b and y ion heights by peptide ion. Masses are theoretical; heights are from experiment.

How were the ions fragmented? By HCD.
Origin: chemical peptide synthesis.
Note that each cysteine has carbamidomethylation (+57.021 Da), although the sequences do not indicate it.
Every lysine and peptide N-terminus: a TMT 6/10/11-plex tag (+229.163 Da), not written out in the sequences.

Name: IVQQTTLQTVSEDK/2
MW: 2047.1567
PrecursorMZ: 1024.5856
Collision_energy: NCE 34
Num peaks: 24
343.254 75 b1
376.276 100 y1
442.323 53 b2
491.303 25 y2
570.381 37 b3
620.345 9 y3
698.440 27 b4
707.377 38 y4
799.488 18 b5
806.446 14 y5
900.535 16 b6
907.493 18 y6
1013.619 12 b7
1035.552 15 y7
1141.678 10 b8
1148.636 6 y8
1242.725 3 b9
1249.684 7 y9
1341.794 2 b10
1350.731 4 y10
1478.790 3 y11
1606.849 2 y12
1672.896 1 b13
1705.917 2 y13

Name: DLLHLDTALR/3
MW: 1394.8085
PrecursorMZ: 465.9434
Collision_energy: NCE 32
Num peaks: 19
175.119 13 y1
288.203 2 y2
345.197 10 b1
354.716 41 b4^2
359.240 4 y3
411.258 4 b5^2
413.233 17 y7^2
458.281 35 b2
460.288 34 y4
468.771 14 b6^2
469.775 1 y8^2
519.295 3 b7^2
526.317 1 y9^2
554.814 3 b8^2
571.365 100 b3
575.315 55 y5
688.399 55 y6
708.424 11 b4
825.458 6 y7

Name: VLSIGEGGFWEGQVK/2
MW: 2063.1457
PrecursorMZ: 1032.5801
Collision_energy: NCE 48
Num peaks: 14
329.239 100 b1
376.276 32 y1
442.323 48 b2
475.344 10 y2
529.355 40 b3
603.403 1 y3
642.439 5 b4
660.424 6 y4
699.460 6 b5
789.467 2 y5
828.503 3 b6
885.524 2 b7
942.546 5 b8
1089.614 1 b9

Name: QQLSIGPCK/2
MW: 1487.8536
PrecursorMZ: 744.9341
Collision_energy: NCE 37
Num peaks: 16
345.694 1 y4^2
358.229 55 b1
376.276 24 y1
486.287 62 b2
536.306 4 y2
599.371 39 b3
633.359 40 y3
686.403 61 b4
690.381 100 y4
799.488 23 b5
803.465 22 y5
856.509 19 b6
890.497 35 y6
1003.581 14 y7
1113.592 4 b8
1131.639 13 y8

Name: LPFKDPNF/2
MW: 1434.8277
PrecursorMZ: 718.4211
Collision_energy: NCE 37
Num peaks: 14
280.129 2 y2
343.254 56 b1
377.182 6 y3
440.307 1 b2
472.820 4 b4^2
530.334 100 b5^2
547.298 5 y7^2
578.860 1 b6^2
587.375 3 b3
635.882 7 b7^2
849.467 4 y5
996.535 3 y6
1059.660 3 b5
1093.588 34 y7

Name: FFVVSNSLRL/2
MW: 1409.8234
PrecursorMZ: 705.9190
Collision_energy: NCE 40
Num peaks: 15
288.203 16 y2
377.239 98 b1
401.287 12 y3
488.319 8 y4
524.307 95 b2
623.375 100 b3
640.372 13 b9^2
689.394 23 y6
722.444 56 b4
788.462 28 y7
809.476 24 b5
887.531 26 y8
923.519 17 b6
1010.551 18 b7
1034.599 26 y9

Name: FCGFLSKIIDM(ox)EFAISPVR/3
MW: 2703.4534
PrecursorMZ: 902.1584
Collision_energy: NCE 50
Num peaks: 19
175.119 100 y1
274.187 4 y2
371.240 43 y3
377.239 53 b1
458.272 20 y4
537.269 38 b2
571.356 6 y5
594.291 53 b3
642.393 12 y6
649.870 19 b7^2
706.412 5 b8^2
741.359 59 b4
762.954 3 b9^2
789.462 20 y7
820.468 12 b10^2
854.443 33 b5
918.504 12 y8
941.475 26 b6
958.507 24 b12^2

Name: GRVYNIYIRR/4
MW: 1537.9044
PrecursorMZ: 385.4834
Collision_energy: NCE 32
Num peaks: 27
166.114 1 y2^2
175.119 73 y1
222.150 17 b2^2
222.656 6 y3^2
271.684 4 b3^2
287.192 4 b1
304.187 5 y4^2
331.220 4 y2
353.216 10 b4^2
360.729 12 y5^2
366.214 2 y8^3
410.237 100 b5^2
417.751 31 y6^2
418.247 20 y9^3
444.304 9 y3
455.605 11 b9^3
466.779 26 b6^2
499.283 73 y7^2
548.311 14 b7^2
548.817 23 y8^2
604.853 6 b8^2
607.367 12 y4
705.424 2 b4
819.467 8 b5
834.494 2 y6
932.552 2 b6
1095.615 2 b7